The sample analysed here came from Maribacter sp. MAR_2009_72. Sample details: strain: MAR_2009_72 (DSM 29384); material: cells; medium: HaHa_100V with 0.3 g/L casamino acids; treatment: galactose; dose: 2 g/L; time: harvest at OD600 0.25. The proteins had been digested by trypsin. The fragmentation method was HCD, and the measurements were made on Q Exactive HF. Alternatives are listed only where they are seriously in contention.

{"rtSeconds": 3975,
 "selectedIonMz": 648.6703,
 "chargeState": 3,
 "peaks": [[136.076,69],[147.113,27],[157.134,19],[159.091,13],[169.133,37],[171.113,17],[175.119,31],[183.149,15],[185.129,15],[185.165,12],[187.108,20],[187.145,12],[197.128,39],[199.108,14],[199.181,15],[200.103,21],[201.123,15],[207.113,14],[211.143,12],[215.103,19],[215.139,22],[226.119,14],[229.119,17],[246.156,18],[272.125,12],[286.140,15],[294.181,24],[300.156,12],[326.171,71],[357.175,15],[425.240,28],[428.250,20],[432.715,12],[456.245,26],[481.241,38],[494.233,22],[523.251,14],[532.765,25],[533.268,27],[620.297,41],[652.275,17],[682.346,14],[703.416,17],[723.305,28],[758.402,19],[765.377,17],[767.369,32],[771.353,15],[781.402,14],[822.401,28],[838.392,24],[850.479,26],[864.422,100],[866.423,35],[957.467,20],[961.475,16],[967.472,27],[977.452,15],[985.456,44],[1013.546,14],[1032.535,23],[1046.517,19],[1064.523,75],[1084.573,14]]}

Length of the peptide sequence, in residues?
It has 18 residues.

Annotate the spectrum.
147.113: y(1) +K; 294.181: y(2) +F; 523.251: y(4) +ND; 765.377: y(6) +LE; 866.423: y(7) +T; 967.472: y(8) +T; 1064.523: y(9) +P; 532.765: y(9)++; 185.129: b(2) +LA; 300.156: b(3) +D; 357.175: b(4) +G; 456.245: b(5) +V; 781.402: b(8) +PVE; 1046.517: y(9)-H2O; 157.134: a(2); 428.250: a(5); 272.125: internal-DGV; 326.171: internal-PVE; 425.240: internal-VPVE; 533.268: y(9)++ 13C

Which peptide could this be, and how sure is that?
LADGVPVEVPTTLENDFK (99%)

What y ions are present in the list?
y1, y2, y4, y6, y7, y8 and y9.

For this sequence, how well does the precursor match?
The m/z should be 648.6702 in theory, so the error is +0.2 ppm.

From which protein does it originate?
Aminotransferase (SAMN05192540_0314, A0A1H4JDU5, Maribacter dokdonensis), residues 135 to 152.